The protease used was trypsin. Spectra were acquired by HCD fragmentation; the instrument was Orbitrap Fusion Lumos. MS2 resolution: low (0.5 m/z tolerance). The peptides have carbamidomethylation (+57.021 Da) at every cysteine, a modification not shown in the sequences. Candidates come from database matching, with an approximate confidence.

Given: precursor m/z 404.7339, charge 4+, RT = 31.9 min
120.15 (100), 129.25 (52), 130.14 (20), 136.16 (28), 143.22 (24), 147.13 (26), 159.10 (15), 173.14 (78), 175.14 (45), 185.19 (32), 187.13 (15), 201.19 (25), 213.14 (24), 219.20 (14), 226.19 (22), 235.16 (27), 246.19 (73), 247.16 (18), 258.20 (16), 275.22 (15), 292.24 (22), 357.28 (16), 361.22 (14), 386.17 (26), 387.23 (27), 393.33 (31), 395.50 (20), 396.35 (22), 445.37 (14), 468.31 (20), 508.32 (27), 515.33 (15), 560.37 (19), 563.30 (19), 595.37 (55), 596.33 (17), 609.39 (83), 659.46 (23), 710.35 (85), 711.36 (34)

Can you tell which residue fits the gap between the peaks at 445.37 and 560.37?
The gap is 115.00, which matches aspartate (D), residue mass 115.03.

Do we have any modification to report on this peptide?
No, there is none to report.

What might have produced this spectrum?
KNPQVFGSVVDGLKK
Estimated confidence: secure, 99%

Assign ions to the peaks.
120.15  imm F
147.13  y1+
258.20  y2-NH3+
275.22  y2+
386.17  b7++
445.37  y4+
468.31  b4+
560.37  y5+
659.46  y6+

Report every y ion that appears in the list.
y1, y2, y4, y5 and y6.

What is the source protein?
Achaete scute target 1 (A0A913WUC2), residues 13 to 27.